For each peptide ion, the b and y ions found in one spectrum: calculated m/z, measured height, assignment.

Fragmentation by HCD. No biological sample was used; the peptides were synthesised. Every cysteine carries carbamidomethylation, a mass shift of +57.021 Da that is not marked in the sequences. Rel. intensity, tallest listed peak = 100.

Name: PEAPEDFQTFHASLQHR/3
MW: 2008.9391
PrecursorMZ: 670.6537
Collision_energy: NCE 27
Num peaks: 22
175.119 5 y(1)
227.103 38 b(2)
298.140 26 b(3)
312.178 1 y(2)
424.728 5 y(7)²⁺
440.236 3 y(3)
639.262 3 b(6)
640.353 8 y(5)
650.286 1 b(11)²⁺
685.804 1 b(12)²⁺
686.349 13 y(11)²⁺
711.390 11 y(6)
743.863 9 y(12)²⁺
808.384 8 y(13)²⁺
848.449 13 y(7)
856.911 100 y(14)²⁺
892.429 66 y(15)²⁺
918.421 1 b(16)²⁺
956.950 22 y(16)²⁺
995.517 5 y(8)
1096.565 5 y(9)
1224.623 1 y(10)

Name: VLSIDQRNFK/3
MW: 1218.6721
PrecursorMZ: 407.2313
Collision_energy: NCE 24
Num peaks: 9
147.113 2 y(1)
213.160 7 b(2)
346.696 11 y(5)²⁺
404.209 3 y(6)²⁺
460.751 5 y(7)²⁺
504.267 100 y(8)²⁺
560.809 42 y(9)²⁺
692.384 3 y(5)
807.411 7 y(6)

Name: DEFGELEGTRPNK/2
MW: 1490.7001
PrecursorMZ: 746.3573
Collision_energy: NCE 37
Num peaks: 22
147.113 5 y(1)
245.077 94 b(2)
261.156 4 y(2)
358.208 20 y(3)
392.145 14 b(3)
401.214 4 y(7)²⁺
449.167 18 b(4)
457.756 7 y(8)²⁺
514.310 10 y(4)
522.278 3 y(9)²⁺
550.788 9 y(10)²⁺
578.209 10 b(5)
615.357 10 y(5)
624.323 11 y(11)²⁺
672.379 100 y(6)
691.293 1 b(6)
801.421 89 y(7)
914.505 78 y(8)
1043.548 22 y(9)
1100.569 71 y(10)
1134.506 5 b(10)
1247.638 18 y(11)

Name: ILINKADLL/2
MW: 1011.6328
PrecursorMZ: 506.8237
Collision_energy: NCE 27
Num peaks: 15
132.102 21 y(1)
227.175 53 b(2)
245.186 8 y(2)
340.259 2 b(3)
384.734 4 b(7)²⁺
393.740 4 y(7)²⁺
441.276 1 b(8)²⁺
450.282 3 y(8)²⁺
559.345 9 y(5)
653.434 2 b(6)
673.388 34 y(6)
768.461 34 b(7)
786.472 100 y(7)
881.545 16 b(8)
899.556 28 y(8)

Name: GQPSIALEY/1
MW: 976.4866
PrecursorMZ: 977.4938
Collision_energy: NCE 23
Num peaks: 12
186.087 3 b(2)
283.140 2 b(3)
311.124 1 y(2)
370.172 2 b(4)
424.208 1 y(3)
483.256 19 b(5)
495.245 3 y(4)
554.293 40 b(6)
608.329 6 y(5)
667.377 63 b(7)
792.414 100 y(7)
796.420 74 b(8)

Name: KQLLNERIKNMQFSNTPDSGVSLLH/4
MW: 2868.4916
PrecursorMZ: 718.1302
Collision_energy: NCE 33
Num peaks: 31
156.077 100 y(1)
257.161 4 b(2)
269.161 26 y(2)
370.245 3 b(3)
382.245 6 y(3)
441.761 2 b(7)²⁺
462.743 33 y(9)²⁺
469.277 19 y(4)
483.329 2 b(4)
498.303 1 b(8)²⁺
513.267 4 y(10)²⁺
548.640 2 b(13)³⁺
568.345 4 y(5)
615.665 4 b(15)³⁺
619.372 2 b(10)²⁺
625.367 10 y(6)
649.347 4 b(16)³⁺
684.893 4 b(11)²⁺
712.399 18 y(7)
726.414 2 b(6)
748.922 11 b(12)²⁺
822.456 5 b(13)²⁺
827.426 15 y(8)
865.972 3 b(14)²⁺
914.473 5 y(24)³⁺
922.994 8 b(15)²⁺
924.479 37 y(9)
973.517 5 b(16)²⁺
995.600 3 b(8)
1025.526 2 y(10)
1226.601 2 y(12)

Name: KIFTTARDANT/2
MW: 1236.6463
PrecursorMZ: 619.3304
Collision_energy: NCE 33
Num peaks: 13
120.066 3 y(1)
234.108 2 y(2)
242.186 19 b(2)
389.255 6 b(3)
467.261 3 b(8)²⁺
502.780 2 b(9)²⁺
559.801 8 b(10)²⁺
576.274 3 y(5)
647.311 10 y(6)
748.358 17 y(7)
849.406 33 y(8)
996.474 100 y(9)
1109.559 27 y(10)

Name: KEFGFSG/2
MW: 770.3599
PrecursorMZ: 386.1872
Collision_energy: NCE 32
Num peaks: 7
163.071 100 y(2)
258.145 28 b(2)
310.140 3 y(3)
405.213 25 b(3)
462.235 48 b(4)
609.303 39 b(5)
696.335 2 b(6)

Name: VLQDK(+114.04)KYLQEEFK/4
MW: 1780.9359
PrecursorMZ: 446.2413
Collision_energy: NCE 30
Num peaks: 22
147.113 47 y(1)
213.160 43 b(2)
294.181 100 y(2)
340.666 1 y(5)²⁺
341.218 4 b(3)
368.213 2 b(8)³⁺
397.208 4 y(6)²⁺
423.224 39 y(3)
456.245 7 b(4)
478.740 3 y(7)²⁺
495.274 2 b(7)²⁺
542.787 13 y(8)²⁺
551.816 2 b(8)²⁺
552.266 61 y(4)
561.630 20 y(12)³⁺
663.856 19 y(9)²⁺
680.325 38 y(5)
721.370 43 y(10)²⁺
785.399 23 y(11)²⁺
793.409 23 y(6)
956.472 20 y(7)
1084.567 6 y(8)

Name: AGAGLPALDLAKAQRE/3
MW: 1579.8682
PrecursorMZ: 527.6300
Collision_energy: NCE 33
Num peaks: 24
129.066 14 b(2)
200.103 6 b(3)
257.124 17 b(4)
304.162 2 y(2)
316.180 1 y(5)²⁺
370.208 7 b(5)
408.240 3 y(7)²⁺
432.220 3 y(3)
465.754 3 y(8)²⁺
503.257 10 y(4)
522.296 12 y(9)²⁺
557.814 9 y(10)²⁺
606.341 100 y(11)²⁺
631.352 8 y(5)
662.883 3 y(12)²⁺
691.394 7 y(13)²⁺
702.389 10 y(6)
726.912 2 y(14)²⁺
755.423 2 y(15)²⁺
815.473 6 y(7)
930.500 8 y(8)
1043.584 4 y(9)
1114.621 3 y(10)
1211.674 4 y(11)

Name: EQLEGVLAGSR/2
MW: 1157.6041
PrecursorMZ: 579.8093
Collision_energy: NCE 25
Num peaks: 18
175.119 2 y(1)
258.108 39 b(2)
262.151 4 y(2)
319.172 32 y(3)
371.193 10 b(3)
390.210 40 y(4)
451.259 13 y(9)²⁺
500.235 5 b(4)
503.294 83 y(5)
515.288 3 y(10)²⁺
557.257 1 b(5)
602.362 14 y(6)
656.325 4 b(6)
659.383 100 y(7)
769.409 2 b(7)
788.426 73 y(8)
840.446 1 b(8)
901.510 71 y(9)

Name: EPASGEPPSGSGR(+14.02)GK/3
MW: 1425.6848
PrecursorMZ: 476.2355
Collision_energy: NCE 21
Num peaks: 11
380.209 3 y(8)²⁺
428.735 100 y(9)²⁺
493.257 10 y(10)²⁺
521.767 79 y(11)²⁺
565.283 51 y(12)²⁺
571.236 1 b(6)
575.326 1 y(6)
600.802 53 y(13)²⁺
662.358 1 y(7)
759.411 2 y(8)
856.464 2 y(9)

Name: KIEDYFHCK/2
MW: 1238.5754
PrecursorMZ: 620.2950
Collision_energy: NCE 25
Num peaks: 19
147.113 8 y(1)
242.186 14 b(2)
307.143 41 y(2)
371.229 10 b(3)
444.202 16 y(3)
467.227 4 b(7)²⁺
486.256 27 b(4)
499.705 3 y(7)²⁺
547.242 28 b(8)²⁺
556.247 30 y(8)²⁺
591.271 11 y(4)
649.319 6 b(5)
754.334 29 y(5)
796.388 5 b(6)
869.361 25 y(6)
933.446 29 b(7)
998.404 100 y(7)
1093.477 10 b(8)
1111.488 60 y(8)

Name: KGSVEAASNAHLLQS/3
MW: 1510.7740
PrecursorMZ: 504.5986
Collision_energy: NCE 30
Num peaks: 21
106.050 33 y(1)
234.108 5 y(2)
286.656 5 b(6)²⁺
322.174 4 b(7)²⁺
365.690 3 b(8)²⁺
372.224 7 b(4)
458.230 3 b(10)²⁺
501.267 17 b(5)
526.760 86 b(11)²⁺
572.304 38 b(6)
583.302 100 b(12)²⁺
639.844 64 b(13)²⁺
643.341 16 b(7)
668.373 1 y(6)
703.873 27 b(14)²⁺
730.373 3 b(8)
782.416 1 y(7)
844.416 2 b(9)
869.448 3 y(8)
915.453 12 b(10)
1052.512 2 b(11)